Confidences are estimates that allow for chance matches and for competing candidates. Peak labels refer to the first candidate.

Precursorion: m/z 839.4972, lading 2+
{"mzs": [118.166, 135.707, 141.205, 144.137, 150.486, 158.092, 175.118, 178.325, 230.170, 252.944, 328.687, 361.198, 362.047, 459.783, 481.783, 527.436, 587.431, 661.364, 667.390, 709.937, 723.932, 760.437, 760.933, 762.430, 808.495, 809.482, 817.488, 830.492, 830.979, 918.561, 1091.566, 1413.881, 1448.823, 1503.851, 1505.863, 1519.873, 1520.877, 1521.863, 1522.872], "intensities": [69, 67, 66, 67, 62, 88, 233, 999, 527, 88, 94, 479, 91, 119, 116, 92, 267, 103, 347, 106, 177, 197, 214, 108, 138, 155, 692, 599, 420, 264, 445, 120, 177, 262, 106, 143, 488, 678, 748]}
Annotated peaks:
m/z 158.092: y1-NH3
m/z 175.118: y1
m/z 230.170: whole tag
m/z 587.431: b1
m/z 661.364: y7
m/z 667.390: b9^2+
m/z 723.932: b10^2+
m/z 760.437: y8
m/z 830.492: precursor-H2O^2+
m/z 830.979: precursor-NH3^2+
m/z 918.561: b4
m/z 1091.566: y11
m/z 1503.851: b11
Peptide call: (tmt)-K(tmt)TTEVTGTGLGR (high)
PTMs: a TMT 6/10/11-plex tag on the N-terminus and a TMT 6/10/11-plex tag on K1; Precursor error: -1.7 ppm; Matched intensity: 38%; Source protein: Protein ELYS (AHCTF1, Q8WYP5); Residues: 2237-2248; Taxon: Homo sapiens; Order not fixed by the main ion series: T2-E4, T6-G9

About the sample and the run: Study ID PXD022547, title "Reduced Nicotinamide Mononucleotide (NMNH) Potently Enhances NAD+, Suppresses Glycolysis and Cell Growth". Organism: Homo sapiens. The sample: material: cultured cells. Digestion: trypsin. Precursors were fragmented using HCD; instrument: Orbitrap Fusion Lumos.